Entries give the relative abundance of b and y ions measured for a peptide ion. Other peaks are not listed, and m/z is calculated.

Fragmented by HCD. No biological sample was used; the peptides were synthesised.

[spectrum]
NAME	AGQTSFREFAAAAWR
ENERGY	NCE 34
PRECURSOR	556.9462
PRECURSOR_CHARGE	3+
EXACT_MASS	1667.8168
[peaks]
(1095.52,2.00)(b10) (1024.48,2.00)(b9) (921.46,4.00)(y8) (877.42,4.00)(b8) (799.40,29.00)(y14^2+) (792.42,4.00)(y7) (770.89,14.00)(y13^2+) (748.37,1.00)(b7)
(706.86,100.00)(y12^2+) (656.33,54.98)(y11^2+) (645.35,21.00)(y6) (612.82,18.99)(y10^2+) (574.31,33.01)(y5) (539.28,9.00)(y9^2+) (503.27,26.00)(y4) (432.24,18.01)(y3)
(361.20,7.00)(y2) (358.17,3.00)(b4) (287.66,2.00)(y5^2+) (257.12,8.00)(b3) (252.14,1.00)(y4^2+) (175.12,18.99)(y1) (129.07,16.00)(b2)

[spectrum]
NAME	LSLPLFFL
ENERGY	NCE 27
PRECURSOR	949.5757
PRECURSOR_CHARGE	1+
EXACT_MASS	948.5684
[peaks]
(818.48,10.00)(b7) (749.46,12.00)(y6) (671.41,12.00)(b6) (636.38,100.00)(y5) (524.34,9.00)(b5) (426.24,9.00)(y3) (411.26,10.00)(b4) (314.21,2.00)(b3)
(279.17,2.00)(y2)

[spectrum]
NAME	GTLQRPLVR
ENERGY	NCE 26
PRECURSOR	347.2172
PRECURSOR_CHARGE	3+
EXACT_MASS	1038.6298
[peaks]
(491.81,2.00)(y8^2+) (484.32,10.00)(y4) (441.29,100.00)(y7^2+) (384.75,54.00)(y6^2+) (320.72,7.00)(y5^2+) (274.19,2.00)(y2) (242.67,2.00)(y4^2+) (175.12,5.00)(y1)
(159.08,7.00)(b2)

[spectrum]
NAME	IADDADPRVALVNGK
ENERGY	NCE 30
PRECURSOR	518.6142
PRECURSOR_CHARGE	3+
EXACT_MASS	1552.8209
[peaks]
(1024.51,2.00)(b10) (720.88,33.01)(y14^2+) (685.36,25.00)(y13^2+) (627.84,6.00)(y12^2+) (601.25,2.00)(b6) (570.33,4.00)(y11^2+) (477.30,100.00)(y9^2+) (417.25,2.00)(y4)
(415.18,1.00)(b4) (318.18,6.00)(y3) (300.16,2.00)(b3) (204.13,7.00)(y2) (185.13,9.00)(b2) (147.11,5.00)(y1)

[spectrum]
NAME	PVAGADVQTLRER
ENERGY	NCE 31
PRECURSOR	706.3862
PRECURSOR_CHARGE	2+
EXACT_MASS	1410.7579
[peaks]
(1237.65,23.54)(b12) (1215.64,13.72)(y11) (1144.61,9.80)(y10) (1016.55,5.88)(y8) (901.52,29.42)(y7) (802.45,5.88)(y6) (674.39,5.88)(y5) (657.86,17.65)(y12^2+)
(608.33,41.19)(y11^2+) (572.81,5.88)(y10^2+) (544.30,3.92)(y9^2+) (511.25,39.21)(b6) (451.26,100.00)(y7^2+) (396.22,5.88)(b5) (325.19,5.88)(b4) (304.16,11.77)(y2)
(268.17,15.69)(b3) (197.13,27.44)(b2) (175.12,47.07)(y1)

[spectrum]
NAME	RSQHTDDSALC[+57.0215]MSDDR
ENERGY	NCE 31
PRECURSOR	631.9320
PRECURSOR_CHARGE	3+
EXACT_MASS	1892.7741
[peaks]
(1284.48,4.00)(y11) (1169.46,5.00)(y10) (1111.51,13.00)(b10) (1054.43,12.00)(y9) (998.43,30.00)(b9) (967.40,15.00)(y8) (927.39,6.00)(b8) (896.36,43.99)(y7)
(840.36,11.00)(b7) (783.28,100.00)(y6) (636.28,12.00)(b11^2+) (623.25,66.02)(y5) (556.26,23.00)(b10^2+) (509.26,16.00)(b4) (499.72,74.02)(b9^2+) (492.20,39.99)(y4)
(464.20,64.99)(b8^2+) (448.68,4.00)(y7^2+) (420.68,43.99)(b7^2+) (392.14,9.00)(y6^2+) (372.20,5.00)(b3) (363.17,23.00)(b6^2+) (305.66,6.00)(b5^2+) (290.15,32.01)(y2)
(255.13,6.00)(b4^2+) (175.12,22.00)(y1)

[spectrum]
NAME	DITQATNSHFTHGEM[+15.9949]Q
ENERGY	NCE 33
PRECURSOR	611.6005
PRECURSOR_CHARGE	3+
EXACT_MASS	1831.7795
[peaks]
(1375.57,2.63)(y12) (1304.53,3.95)(y11) (1203.48,3.95)(y10) (1089.44,6.58)(y9) (1002.41,7.89)(y8) (865.35,14.48)(y7) (802.84,40.80)(y14^2+) (752.32,9.21)(y13^2+)
(718.28,15.78)(y6) (688.29,57.91)(y12^2+) (652.77,23.68)(y11^2+) (617.23,25.00)(y5) (602.25,7.89)(y10^2+) (545.22,6.58)(y9^2+) (501.71,6.58)(y8^2+) (480.18,15.78)(y4)
(458.22,2.63)(b4) (423.15,2.63)(y3) (330.17,21.06)(b3) (294.11,69.73)(y2) (229.12,100.00)(b2) (147.08,81.59)(y1)

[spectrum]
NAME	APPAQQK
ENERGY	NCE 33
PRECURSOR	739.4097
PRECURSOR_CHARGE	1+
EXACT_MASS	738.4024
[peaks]
(668.37,100.00)(y6) (593.30,28.00)(b6) (571.32,50.98)(y5) (465.25,46.00)(b5) (403.23,8.00)(y3) (337.19,11.00)(b4) (275.17,9.00)(y2) (266.15,24.00)(b3)
(169.10,39.99)(b2)

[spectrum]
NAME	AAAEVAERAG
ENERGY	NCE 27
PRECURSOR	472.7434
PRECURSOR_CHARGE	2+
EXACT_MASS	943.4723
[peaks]
(873.44,3.00)(y9) (802.41,35.01)(y8) (798.41,2.00)(b8) (731.37,32.01)(y7) (602.33,72.02)(y6) (513.27,3.00)(b6) (503.26,100.00)(y5) (442.23,16.00)(b5)
(437.22,3.00)(y9^2+) (435.23,2.00)(b9^2+) (432.22,27.00)(y4) (401.71,15.00)(y8^2+) (399.71,10.00)(b8^2+) (366.19,4.00)(y7^2+) (343.16,42.99)(b4) (303.18,13.00)(y3)
(301.67,10.00)(y6^2+) (252.13,3.00)(y5^2+) (214.12,49.00)(b3) (147.08,4.00)(y2) (143.08,74.02)(b2)